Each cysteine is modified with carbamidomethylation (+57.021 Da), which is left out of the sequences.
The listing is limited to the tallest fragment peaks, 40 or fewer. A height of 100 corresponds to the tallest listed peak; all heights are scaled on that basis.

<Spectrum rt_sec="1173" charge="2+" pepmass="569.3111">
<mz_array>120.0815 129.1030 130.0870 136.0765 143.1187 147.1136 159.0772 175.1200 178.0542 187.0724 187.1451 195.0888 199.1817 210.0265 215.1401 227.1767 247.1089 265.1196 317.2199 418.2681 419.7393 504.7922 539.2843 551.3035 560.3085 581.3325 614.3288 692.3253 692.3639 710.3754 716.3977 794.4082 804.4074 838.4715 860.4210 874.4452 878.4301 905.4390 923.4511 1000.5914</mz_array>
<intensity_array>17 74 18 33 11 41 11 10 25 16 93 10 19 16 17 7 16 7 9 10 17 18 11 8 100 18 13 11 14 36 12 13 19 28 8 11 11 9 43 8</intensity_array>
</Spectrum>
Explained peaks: 560.3085 precursor-H2O²⁺, 129.1030 y1-H2O, 147.1136 y1, 710.3754 y6, 136.0765 imm(Y), 838.4715 y7, 504.7922 y9²⁺, 130.0870 y1-NH3, 581.3325 y5, 419.7393 y7²⁺, 247.1089 int YT-H2O, 187.0724 b2, 692.3639 y6-H2O, 159.0772 a2, 878.4301 b8, 539.2843 b5-H2O, 418.2681 y4, 317.2199 y3, 860.4210 b8-H2O, 265.1196 int YT
Shortlist: {"EGLKEYTGLK": "99%"}
Mods: none
Error: -0.1 ppm
Backbone bonds with an ion: 9 of 9
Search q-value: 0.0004
Protein: Transcription termination factor Rho (rho, Q1PUV0)
Residues: 56-65
Species: Kuenenia stuttgartiensis
Precursor neutral mass: 1136.608 Da
Order taken from the database: none

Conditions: This sample is of Candidatus Kuenenia stuttgartensis origin. Experimental condition: run type: fraction series; strain: CSTR1; material: cell extract; extract: size exclusion fraction F18 (0.5 mL); fraction: F18. The peptides come from proteins digested with trypsin. MS/MS on Orbitrap Fusion, fragmentation by HCD.